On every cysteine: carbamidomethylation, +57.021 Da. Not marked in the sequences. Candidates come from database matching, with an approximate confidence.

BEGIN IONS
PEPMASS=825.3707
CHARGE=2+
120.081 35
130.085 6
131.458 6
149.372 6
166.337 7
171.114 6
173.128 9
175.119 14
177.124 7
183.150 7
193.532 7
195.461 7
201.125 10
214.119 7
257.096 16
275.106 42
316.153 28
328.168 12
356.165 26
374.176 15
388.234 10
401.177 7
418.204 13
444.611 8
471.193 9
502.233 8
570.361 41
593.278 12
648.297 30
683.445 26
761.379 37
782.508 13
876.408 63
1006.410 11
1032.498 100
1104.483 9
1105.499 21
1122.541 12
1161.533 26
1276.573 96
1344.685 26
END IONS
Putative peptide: (+42.01)-MTVDEGVDITEAGDR
P(correct): 0.99
Formula: C66H108N18O29S
Monoisotopic mass: 1648.7250 Da
Precursor error: +1.1 ppm
Matched intensity: 64%
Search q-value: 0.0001
Protein match: peptidylprolyl isomerase (LOC113493388, A0A7E5VFS7)
Location: 1-15
Protein's organism: Trichoplusia ni
Observed mass: 1648.727 Da
Peak identities: y1 +R at 175.119 | y4 +AGD at 418.204 | y6 +TE at 648.297 | y7 +I at 761.379 | y8 +D at 876.408 | y10 +GV at 1032.498 | y11 +E at 1161.533 | y12 +D at 1276.573 | b2 +(+42.01)-MT at 275.106 | b3 +V at 374.176 | y4-NH3 at 401.177 | b2-H2O at 257.096 | b3-H2O at 356.165 | b4-H2O at 471.193 | int. TV-CO at 173.128 | int. TV at 201.125 | int. TVD at 316.153

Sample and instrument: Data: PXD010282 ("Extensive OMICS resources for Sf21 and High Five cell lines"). Species in the dataset: Spodoptera frugiperda and Trichoplusia ni. Sample conditions: strain: High Five; material: cells; extract: tryptic peptides, high pH reversed-phase prefractionated; method: MaxQuant Andromeda peak list, HCD FTMS. Digestion enzyme: trypsin. Fragments with a clear isotope pattern were recalculated as singly charged ions.